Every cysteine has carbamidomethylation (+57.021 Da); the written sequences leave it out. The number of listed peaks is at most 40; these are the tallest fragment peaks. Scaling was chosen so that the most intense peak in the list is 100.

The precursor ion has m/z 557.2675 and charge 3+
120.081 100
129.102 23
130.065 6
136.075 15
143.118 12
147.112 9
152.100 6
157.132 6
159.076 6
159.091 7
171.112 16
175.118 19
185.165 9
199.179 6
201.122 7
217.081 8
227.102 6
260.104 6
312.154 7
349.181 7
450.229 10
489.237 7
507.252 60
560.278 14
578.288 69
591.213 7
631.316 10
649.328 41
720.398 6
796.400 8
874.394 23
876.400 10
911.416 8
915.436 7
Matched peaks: 175.118: y1+ +R, 349.181: y3+ +SS, 450.229: y4+ +T, 507.252: y5+ +G, 578.288: y6+ +A, 649.328: y7+ +A, 796.400: y8+ +F, 911.416: y9+ +D, 171.112: b2+ +VA, 631.316: b6+, 874.394: b8+ +QD, 489.237: y5-H2O+, 560.278: y6-H2O+, 143.118: a2+, 159.076: internal GT, 201.122: internal LS, 217.081: internal SE, 260.104: internal MQ, 120.081: imm(F)
Top hit: VALSEMQDFAAGTSSR
Conf.: very high
Alternatives: -
Formula: C69H112N20O26S; Mass error: +1.8 ppm; Share of listed intensity explained: 77%; Backbone bonds with an ion: 10 of 15; Source protein: Glycerol-3-phosphate dehydrogenase (BATR1942_02250, A0ABM5LUL1); Protein's organism: Bacillus atrophaeus; Neutral mass: 1668.781 Da

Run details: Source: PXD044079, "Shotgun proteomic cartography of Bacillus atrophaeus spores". This sample is of Bacillus atrophaeus ATCC 9372 origin. The peptides come from proteins digested with trypsin. The mass spectrometer used for acquisition was Q Exactive HF.